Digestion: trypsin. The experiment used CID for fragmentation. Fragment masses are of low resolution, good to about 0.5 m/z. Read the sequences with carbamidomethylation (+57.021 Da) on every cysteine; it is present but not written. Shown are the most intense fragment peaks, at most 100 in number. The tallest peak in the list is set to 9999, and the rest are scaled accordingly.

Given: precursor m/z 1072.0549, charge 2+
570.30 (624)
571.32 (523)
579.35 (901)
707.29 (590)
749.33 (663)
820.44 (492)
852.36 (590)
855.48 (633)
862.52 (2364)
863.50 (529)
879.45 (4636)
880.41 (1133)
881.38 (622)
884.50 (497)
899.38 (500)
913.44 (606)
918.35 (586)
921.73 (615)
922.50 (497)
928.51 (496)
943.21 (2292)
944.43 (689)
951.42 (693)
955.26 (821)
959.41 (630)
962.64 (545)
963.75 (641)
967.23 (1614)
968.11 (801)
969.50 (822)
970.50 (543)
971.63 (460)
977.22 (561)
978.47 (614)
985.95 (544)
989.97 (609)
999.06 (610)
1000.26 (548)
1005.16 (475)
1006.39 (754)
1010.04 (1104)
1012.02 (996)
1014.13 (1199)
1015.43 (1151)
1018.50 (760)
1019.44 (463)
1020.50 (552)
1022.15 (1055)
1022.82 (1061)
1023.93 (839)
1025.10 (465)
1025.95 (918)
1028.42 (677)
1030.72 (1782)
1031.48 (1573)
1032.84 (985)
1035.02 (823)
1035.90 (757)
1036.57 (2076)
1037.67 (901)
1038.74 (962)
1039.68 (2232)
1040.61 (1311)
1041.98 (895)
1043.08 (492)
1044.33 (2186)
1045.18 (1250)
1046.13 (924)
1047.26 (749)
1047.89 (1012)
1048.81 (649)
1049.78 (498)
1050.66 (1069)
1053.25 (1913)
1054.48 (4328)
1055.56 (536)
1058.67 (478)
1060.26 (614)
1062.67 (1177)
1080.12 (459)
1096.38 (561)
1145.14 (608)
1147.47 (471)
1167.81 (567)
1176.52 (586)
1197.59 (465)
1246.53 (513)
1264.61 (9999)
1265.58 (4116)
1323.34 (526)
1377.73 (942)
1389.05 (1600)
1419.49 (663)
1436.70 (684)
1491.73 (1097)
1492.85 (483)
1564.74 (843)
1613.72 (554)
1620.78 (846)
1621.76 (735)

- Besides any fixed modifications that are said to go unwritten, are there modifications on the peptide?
  None.

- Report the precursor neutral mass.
  Neutral mass: 2142.095 Da; formula: (m/z − 1.00728) × 2.

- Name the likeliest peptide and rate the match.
  NPVLVENLPAEFIQTTDSR (almost certain, 99%)

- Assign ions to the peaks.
  y11 at 1264.61 | b8 at 879.45 | y11 isotope at 1265.58 | b8-NH3 at 862.52 | b8 isotope at 880.41 | y13 at 1491.73 | y12 at 1377.73 | y5 at 579.35 | y14 at 1620.78 | b14 at 1564.74 | y14 isotope at 1621.76 | b13 at 1436.70 | b7-NH3 at 749.33 | b9-NH3 at 959.41 | y6 at 707.29 | b11 at 1176.52 | y9 at 1096.38 | b8-NH3 isotope at 863.50 | y11-H2O at 1246.53 | y7 at 820.44 | y13 isotope at 1492.85

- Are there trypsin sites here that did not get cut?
  Missed sites: 0.

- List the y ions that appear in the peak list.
  y5, y6, y7, y9, y11, y12, y13 and y14.

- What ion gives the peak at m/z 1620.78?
  What appears at m/z 1620.78 is y14, namely the last 14 residues (ENLPAEFIQTTDSR), charge 1+.